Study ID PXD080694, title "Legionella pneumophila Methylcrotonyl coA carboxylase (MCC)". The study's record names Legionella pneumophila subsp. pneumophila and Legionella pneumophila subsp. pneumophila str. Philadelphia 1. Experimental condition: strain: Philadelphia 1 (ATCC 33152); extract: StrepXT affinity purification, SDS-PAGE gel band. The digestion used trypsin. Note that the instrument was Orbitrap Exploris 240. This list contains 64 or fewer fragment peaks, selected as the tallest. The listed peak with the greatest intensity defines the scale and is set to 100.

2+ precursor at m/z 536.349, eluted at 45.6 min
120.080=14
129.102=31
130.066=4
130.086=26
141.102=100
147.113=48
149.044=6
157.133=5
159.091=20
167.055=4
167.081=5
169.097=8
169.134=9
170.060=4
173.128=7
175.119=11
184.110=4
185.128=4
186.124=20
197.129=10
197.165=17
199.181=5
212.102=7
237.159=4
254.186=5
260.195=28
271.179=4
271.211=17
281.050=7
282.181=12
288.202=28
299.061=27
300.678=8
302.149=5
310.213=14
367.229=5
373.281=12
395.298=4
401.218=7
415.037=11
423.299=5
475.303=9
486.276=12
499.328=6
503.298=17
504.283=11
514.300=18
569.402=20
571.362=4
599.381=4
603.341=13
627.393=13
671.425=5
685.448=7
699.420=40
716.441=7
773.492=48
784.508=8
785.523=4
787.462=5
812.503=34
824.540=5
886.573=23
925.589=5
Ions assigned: {"y1 +K": 147.113, "y2 +I": 260.195, "y3 +L": 373.281, "y5 +PV": 569.402, "y7 +GF": 773.492, "y8 +I": 886.573, "b4": 503.298, "b5^2+ +P": 300.678, "b6 +V": 699.420, "b7 +L": 812.503, "b8 +I": 925.589, "y1-H2O": 129.102, "y1-NH3": 130.086, "b2-NH3": 282.181, "b4-NH3": 486.276, "a2": 271.211, "a4": 475.303, "a6": 671.425, "a7": 784.508, "int. PV-CO": 169.134, "int. PV": 197.129, "int. GFP": 302.149, "int. PVL": 310.213, "int. GFPV": 401.218, "int. PVLI": 423.299, "imm(F)": 120.080}
Plausible peptides:
  K[Carbamidomethyl]IGFPVLIK - 75%
  [Carbamidomethyl]-KIGFPVLIK - 15%
Source protein: Biotin carboxylase (lpg1829, Q5ZUG9)
Position in protein: 173-181
Taxon: Legionella pneumophila
Neutral mass: 1070.683 Da